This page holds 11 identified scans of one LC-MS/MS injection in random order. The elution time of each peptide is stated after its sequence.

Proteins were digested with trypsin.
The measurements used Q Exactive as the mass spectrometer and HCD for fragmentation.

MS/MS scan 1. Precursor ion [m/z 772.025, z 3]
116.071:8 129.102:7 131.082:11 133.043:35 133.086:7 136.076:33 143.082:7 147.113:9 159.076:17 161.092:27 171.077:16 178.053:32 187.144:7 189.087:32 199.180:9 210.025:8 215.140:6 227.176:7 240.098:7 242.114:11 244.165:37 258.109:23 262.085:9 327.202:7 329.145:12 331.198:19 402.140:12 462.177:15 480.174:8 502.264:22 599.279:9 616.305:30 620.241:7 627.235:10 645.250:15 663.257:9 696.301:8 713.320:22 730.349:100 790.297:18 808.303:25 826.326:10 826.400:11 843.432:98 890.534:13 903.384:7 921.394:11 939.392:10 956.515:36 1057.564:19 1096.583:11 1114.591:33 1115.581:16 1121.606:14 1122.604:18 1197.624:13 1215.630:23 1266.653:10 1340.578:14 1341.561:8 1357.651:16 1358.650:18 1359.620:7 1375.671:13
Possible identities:
1. TSSADGGSYIC(cam)TGTLLNNGNSPK (confident)
Explained peaks: y1-H2O+ (129.102), internal SA-CO (131.082), Imm-C(cam) (133.043), Imm-Y (136.076), y1+ (147.113), internal SA (159.076), a2+ (161.092), b2-H2O+ (171.077), internal TL-CO (187.144), b2+ (189.087), internal LL-CO (199.180), internal TL (215.140), internal LL (227.176), y2+ (244.165), b3-H2O+ (258.109), internal C(cam)T (262.085), b4-H2O+ (329.145), y3+ (331.198), b5+ (462.177), y5+ (502.264), y6-NH3+ (599.279), y6+ (616.305), b8-H2O+ (645.250), b8+ (663.257), y7-NH3+ (713.320), y7+ (730.349), b9-H2O+ (808.303), b9+ (826.326), y15++ (826.400), y8+ (843.432), b10-H2O+ (921.394), b10+ (939.392), y9+ (956.515), y10+ (1057.564), y11-H2O+ (1096.583), y11+ (1114.591), y12-H2O+ (1197.624), y12+ (1215.630), y13-H2O+ (1357.651), y13-NH3+ (1358.650), y13+ (1375.671)
Recorded at 45.3 min

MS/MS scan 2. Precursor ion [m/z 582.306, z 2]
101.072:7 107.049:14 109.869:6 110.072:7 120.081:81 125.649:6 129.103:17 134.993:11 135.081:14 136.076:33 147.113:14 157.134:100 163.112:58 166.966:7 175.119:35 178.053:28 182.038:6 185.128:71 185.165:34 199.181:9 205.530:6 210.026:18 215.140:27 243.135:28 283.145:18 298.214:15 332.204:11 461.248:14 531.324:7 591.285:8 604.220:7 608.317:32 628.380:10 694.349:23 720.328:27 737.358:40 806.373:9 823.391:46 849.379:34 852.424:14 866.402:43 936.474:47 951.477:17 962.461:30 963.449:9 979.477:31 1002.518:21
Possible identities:
1. ALLEEFER(cit)R (probable)
Explained peaks: Imm-F (120.081), a2+ (157.134), y1+ (175.119), b2+ (185.128), internal LE-CO (215.140), internal LE (243.135), b3+ (298.214), y2+ (332.204), y3+ (461.248), y4-NH3+ (591.285), y4+ (608.317), y5-NH3+ (720.328), y5+ (737.358), y6-NH3+ (849.379), y6+ (866.402), y7-NH3+ (962.461), y7+ (979.477)
Recorded at 47.0 min

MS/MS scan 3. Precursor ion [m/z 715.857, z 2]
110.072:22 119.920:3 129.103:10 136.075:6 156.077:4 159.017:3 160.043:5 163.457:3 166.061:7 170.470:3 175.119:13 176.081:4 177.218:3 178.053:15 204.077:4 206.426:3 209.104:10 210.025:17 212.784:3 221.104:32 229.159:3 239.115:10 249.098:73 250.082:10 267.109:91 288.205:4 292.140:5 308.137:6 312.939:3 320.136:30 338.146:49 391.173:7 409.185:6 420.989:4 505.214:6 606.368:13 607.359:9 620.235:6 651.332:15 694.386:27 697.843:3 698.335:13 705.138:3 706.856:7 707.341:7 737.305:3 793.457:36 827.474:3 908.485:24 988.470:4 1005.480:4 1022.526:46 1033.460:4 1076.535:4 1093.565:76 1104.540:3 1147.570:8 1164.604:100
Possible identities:
1. EHAANDVSFATIR (confident)
Explained peaks: Imm-H (110.072), y1+ (175.119), internal HA (209.104), a2+ (239.115), b2-H2O+ (249.098), b2+ (267.109), y2+ (288.205), b3-H2O+ (320.136), b3+ (338.146), b4-H2O+ (391.173), b4+ (409.185), b5-H2O+ (505.214), y5+ (607.359), y12++ (651.332), y6+ (694.386), p-H2O++ (706.856), p-NH3++ (707.341), y7+ (793.457), y8+ (908.485), y9+ (1022.526), y10-NH3+ (1076.535), y10+ (1093.565), y11-NH3+ (1147.570), y11+ (1164.604)
Recorded at 37.4 min

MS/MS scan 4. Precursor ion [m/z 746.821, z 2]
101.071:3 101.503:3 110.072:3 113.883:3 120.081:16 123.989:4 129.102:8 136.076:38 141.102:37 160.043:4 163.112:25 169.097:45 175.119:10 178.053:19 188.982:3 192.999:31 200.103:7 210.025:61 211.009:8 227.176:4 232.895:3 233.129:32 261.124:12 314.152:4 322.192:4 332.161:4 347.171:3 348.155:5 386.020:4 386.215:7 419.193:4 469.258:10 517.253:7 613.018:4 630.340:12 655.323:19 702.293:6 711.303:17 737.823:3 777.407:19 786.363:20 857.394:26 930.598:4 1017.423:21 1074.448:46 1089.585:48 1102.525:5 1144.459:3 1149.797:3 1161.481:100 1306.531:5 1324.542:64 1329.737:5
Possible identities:
1. APYSGC(cam)AMGEFFR (confident)
Explained peaks: Imm-F (120.081), Imm-Y (136.076), a2+ (141.102), b2+ (169.097), y1+ (175.119), internal PY-CO (233.129), internal PY (261.124), b3-H2O+ (314.152), y2+ (322.192), b3+ (332.161), internal PYS (348.155), b4+ (419.193), y3+ (469.258), y5+ (655.323), y12-H2O++ (702.293), y12++ (711.303), p-H2O++ (737.823), y6+ (786.363), y7+ (857.394), y8+ (1017.423), y9+ (1074.448), y10-NH3+ (1144.459), y10+ (1161.481), y11-H2O+ (1306.531), y11+ (1324.542)
Recorded at 50.3 min

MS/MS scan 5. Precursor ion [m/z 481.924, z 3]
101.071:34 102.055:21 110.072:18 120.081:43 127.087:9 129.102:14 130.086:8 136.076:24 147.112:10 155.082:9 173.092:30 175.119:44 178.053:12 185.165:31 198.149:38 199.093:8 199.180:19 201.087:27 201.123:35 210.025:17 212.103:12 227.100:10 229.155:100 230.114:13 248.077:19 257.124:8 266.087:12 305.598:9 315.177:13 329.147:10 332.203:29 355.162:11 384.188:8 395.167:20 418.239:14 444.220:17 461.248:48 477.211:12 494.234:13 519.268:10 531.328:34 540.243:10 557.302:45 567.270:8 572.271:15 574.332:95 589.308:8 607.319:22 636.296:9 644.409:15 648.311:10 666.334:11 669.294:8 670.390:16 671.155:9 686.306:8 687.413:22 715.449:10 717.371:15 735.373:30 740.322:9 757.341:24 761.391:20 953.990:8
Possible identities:
1. AEQTAANALLER(cit)R (probable)
Explained peaks: Imm-Q (101.071), Imm-E (102.055), a2+ (173.092), y1+ (175.119), b2+ (201.087), internal AAN (257.124), y2-NH3+ (315.177), b3+ (329.147), y2+ (332.203), y3-NH3+ (444.220), y3+ (461.248), y4-NH3+ (557.302), b6+ (572.271), y4+ (574.332), b7-NH3+ (669.294), y5-NH3+ (670.390), b7+ (686.306), y5+ (687.413), b8-NH3+ (740.322), b8+ (757.341)
Recorded at 40.0 min

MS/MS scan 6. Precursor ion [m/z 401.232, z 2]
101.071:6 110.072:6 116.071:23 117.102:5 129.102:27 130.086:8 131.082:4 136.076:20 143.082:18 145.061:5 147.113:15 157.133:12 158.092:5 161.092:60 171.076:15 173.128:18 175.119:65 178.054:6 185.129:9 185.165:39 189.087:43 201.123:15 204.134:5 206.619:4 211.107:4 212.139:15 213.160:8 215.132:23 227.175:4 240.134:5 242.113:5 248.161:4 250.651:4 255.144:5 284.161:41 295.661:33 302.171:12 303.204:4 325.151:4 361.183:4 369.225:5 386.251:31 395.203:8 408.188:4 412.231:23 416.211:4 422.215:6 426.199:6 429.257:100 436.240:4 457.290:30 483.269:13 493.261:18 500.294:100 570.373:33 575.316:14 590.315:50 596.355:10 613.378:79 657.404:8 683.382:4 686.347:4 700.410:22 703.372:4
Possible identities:
1. TSLAPR(cit)R (probable)
Explained peaks: internal LA-CO (157.133), y1-NH3+ (158.092), a2+ (161.092), b2-H2O+ (171.076), internal SL-CO (173.128), y1+ (175.119), internal LA (185.129), b2+ (189.087), internal SL (201.123), y4++ (250.651), internal PR(cit) (255.144), b3-H2O+ (284.161), b3+ (302.171), y3-NH3+ (412.231), y3+ (429.257), y4-NH3+ (483.269), y4+ (500.294), y5-NH3+ (596.355), y5+ (613.378), y6-NH3+ (683.382), y6+ (700.410)
Recorded at 27.9 min

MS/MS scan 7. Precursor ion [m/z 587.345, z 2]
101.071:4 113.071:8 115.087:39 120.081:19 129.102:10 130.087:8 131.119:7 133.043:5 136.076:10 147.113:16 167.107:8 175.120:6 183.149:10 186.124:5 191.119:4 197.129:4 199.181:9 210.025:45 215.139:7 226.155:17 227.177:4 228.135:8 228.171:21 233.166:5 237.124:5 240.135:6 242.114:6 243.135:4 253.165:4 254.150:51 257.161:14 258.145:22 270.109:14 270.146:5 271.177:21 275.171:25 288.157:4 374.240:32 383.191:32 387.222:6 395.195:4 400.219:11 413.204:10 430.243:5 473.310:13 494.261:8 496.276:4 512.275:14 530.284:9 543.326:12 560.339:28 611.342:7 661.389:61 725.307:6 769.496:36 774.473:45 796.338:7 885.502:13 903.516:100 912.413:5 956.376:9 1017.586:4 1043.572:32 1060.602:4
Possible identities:
1. IR(cit)ELTSVVQK (probable)
Explained peaks: Imm-Q (101.071), y1-H2O+ (129.102), y1-NH3+ (130.087), y1+ (147.113), internal LT-H2O (197.129), internal LT (215.139), internal VQ (228.135), internal EL (243.135), b2-H2O+ (253.165), b2-NH3+ (254.150), y2-H2O+ (257.161), y2-NH3+ (258.145), internal TSV-H2O (270.146), b2+ (271.177), y2+ (275.171), internal TSV (288.157), y3+ (374.240), b3-NH3+ (383.191), internal TSVV (387.222), b3+ (400.219), y4+ (473.310), b4-NH3+ (496.276), y5+ (560.339), y6+ (661.389), y7+ (774.473), y8-H2O+ (885.502), y8+ (903.516), y9-NH3+ (1043.572), y9+ (1060.602)
Recorded at 38.9 min

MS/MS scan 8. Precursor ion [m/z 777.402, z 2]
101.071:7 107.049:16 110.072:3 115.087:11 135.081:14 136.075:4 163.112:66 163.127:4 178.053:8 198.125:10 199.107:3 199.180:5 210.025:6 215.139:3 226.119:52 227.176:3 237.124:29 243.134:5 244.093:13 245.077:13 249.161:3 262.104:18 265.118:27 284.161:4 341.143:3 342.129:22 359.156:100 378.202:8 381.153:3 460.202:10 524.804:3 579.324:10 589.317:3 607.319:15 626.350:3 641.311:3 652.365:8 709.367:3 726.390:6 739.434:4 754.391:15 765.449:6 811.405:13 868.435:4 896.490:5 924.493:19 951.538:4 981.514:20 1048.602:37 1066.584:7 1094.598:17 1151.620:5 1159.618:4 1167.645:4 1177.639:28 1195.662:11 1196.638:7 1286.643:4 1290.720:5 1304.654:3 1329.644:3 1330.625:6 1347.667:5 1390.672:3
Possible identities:
1. LLDQHFGLGLTPQD (confident)
Explained peaks: Imm-Q (101.071), Imm-H (110.072), internal PQ-CO (198.125), internal TP (199.107), a2+ (199.180), internal LT (215.139), internal PQ (226.119), b2+ (227.176), y2-H2O+ (244.093), y2-NH3+ (245.077), y2+ (262.104), y3-H2O+ (341.143), y3-NH3+ (342.129), y3+ (359.156), internal DQH (381.153), y4+ (460.202), a5+ (579.324), b5+ (607.319), a6+ (726.390), b6+ (754.391), b7+ (811.405), b8+ (924.493), b9+ (981.514), b10+ (1094.598), b11-H2O+ (1177.639)
Recorded at 54.7 min

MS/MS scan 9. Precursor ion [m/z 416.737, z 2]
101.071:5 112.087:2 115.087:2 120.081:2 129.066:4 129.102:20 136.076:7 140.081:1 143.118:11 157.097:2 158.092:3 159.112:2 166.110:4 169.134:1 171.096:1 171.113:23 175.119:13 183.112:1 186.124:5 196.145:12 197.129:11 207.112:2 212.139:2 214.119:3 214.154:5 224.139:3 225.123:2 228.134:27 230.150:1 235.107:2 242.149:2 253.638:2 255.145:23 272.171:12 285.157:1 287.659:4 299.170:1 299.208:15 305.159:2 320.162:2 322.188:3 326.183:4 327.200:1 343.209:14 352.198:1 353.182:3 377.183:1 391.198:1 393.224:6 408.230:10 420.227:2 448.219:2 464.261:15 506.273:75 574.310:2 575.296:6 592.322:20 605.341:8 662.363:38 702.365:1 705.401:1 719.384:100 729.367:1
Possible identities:
1. LGGVYAPR (confident)
Explained peaks: Imm-R-NH3 (112.087), internal GV-CO (129.102), Imm-Y (136.076), a2+ (143.118), internal GV (157.097), y1-NH3+ (158.092), b2+ (171.113), y1+ (175.119), internal YA-CO (207.112), internal GGV (214.119), b3+ (228.134), internal YA (235.107), y4++ (253.638), y2-NH3+ (255.145), y2+ (272.171), a4+ (299.208), internal GVY (320.162), y3-NH3+ (326.183), b4+ (327.200), y3+ (343.209), internal GGVY (377.183), internal GVYA (391.198), y4+ (506.273), y5+ (605.341), y6+ (662.363), y7+ (719.384)
Recorded at 34.4 min

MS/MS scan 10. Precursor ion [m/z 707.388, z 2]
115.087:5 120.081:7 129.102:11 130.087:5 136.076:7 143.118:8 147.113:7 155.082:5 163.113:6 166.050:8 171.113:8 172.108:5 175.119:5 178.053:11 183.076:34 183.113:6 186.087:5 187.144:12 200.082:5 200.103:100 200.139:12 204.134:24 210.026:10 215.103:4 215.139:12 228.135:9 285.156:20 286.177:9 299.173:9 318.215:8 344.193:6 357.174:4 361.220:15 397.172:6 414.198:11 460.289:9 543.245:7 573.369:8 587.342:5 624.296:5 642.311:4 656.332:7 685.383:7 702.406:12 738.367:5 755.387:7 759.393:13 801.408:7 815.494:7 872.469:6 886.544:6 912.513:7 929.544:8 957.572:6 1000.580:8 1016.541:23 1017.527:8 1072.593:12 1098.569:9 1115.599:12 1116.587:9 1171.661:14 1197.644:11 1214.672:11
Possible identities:
1. AQVDANLELVR(cit)GK (probable)
Explained peaks: y1-H2O+ (129.102), y1-NH3+ (130.087), y1+ (147.113), a2+ (172.108), b2-NH3+ (183.076), internal AN (186.087), b2+ (200.103), internal QV-CO (200.139), y2+ (204.134), internal VD (215.103), internal QV (228.135), b3+ (299.173), y3-NH3+ (344.193), internal NLE (357.174), y3+ (361.220), b4-NH3+ (397.172), b4+ (414.198), y4+ (460.289), y5+ (573.369), y6-NH3+ (685.383), y6+ (702.406), y7+ (815.494), y8-NH3+ (912.513), y8+ (929.544), y9+ (1000.580), y10-NH3+ (1098.569), y10+ (1115.599), y11-NH3+ (1197.644), y11+ (1214.672)
Recorded at 43.3 min

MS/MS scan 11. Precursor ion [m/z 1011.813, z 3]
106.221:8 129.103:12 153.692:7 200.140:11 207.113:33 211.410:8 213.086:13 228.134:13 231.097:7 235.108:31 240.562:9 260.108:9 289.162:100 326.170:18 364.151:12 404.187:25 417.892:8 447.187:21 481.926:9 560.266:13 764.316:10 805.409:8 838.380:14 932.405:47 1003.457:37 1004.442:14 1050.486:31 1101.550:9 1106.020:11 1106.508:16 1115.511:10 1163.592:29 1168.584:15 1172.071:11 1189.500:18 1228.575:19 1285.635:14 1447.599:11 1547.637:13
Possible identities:
1. SFETLNIEPDIVKTEQADAPATSGDN(deam)NR (probable)
Explained peaks: internal LN-CO (200.140), a2+ (207.113), internal PD (213.086), internal LN (228.134), internal ET (231.097), b2+ (235.108), y4++ (260.108), y2+ (289.162), internal PDI (326.170), b3+ (364.151), y3+ (404.187), b4-H2O+ (447.187), b5-H2O+ (560.266), y7+ (764.316), b7+ (805.409), y16++ (838.380), y9+ (932.405), y10+ (1003.457), y20++ (1050.486), y21-H2O++ (1106.020), y21-NH3++ (1106.508), y12+ (1189.500), y23++ (1228.575), y15+ (1547.637)
Recorded at 51.5 min